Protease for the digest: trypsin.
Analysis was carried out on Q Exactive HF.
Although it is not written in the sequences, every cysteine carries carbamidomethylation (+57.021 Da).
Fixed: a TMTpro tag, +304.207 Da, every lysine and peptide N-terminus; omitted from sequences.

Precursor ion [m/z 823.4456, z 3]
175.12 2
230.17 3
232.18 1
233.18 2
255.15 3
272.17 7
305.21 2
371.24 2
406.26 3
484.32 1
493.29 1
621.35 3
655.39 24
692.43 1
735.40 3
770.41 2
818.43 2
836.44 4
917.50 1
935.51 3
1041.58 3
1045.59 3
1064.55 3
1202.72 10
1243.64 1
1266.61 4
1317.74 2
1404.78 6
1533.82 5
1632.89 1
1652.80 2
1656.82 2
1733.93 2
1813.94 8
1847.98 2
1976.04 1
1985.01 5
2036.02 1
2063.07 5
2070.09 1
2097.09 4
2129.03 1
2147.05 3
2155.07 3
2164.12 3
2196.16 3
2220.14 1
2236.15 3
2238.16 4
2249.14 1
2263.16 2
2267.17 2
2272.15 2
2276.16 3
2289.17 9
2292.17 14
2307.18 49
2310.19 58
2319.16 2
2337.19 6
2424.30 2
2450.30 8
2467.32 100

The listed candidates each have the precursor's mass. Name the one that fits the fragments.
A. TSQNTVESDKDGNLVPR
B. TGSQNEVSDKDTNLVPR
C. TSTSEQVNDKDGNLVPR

The peptide is TSQNTVESDKDGNLVPR (A).

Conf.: confident, 99%
Peaks accounted for: {"175.12": "y1", "255.15": "y2-NH3", "272.17": "y2", "305.21": "whole tag", "371.24": "y3", "406.26": "b1", "484.32": "y4", "493.29": "b2", "621.35": "b3", "655.39": "y6", "735.40": "b4", "770.41": "y7", "818.43": "b5-H2O", "836.44": "b5", "917.50": "b6-H2O", "935.51": "b6", "1064.55": "b7", "1202.72": "y8", "1266.61": "b9", "1317.74": "y9", "1404.78": "y10", "1533.82": "y11", "1632.89": "y12", "1733.93": "y13", "1813.94": "b11", "1847.98": "y14", "1976.04": "y15", "1985.01": "b13", "2063.07": "y16"}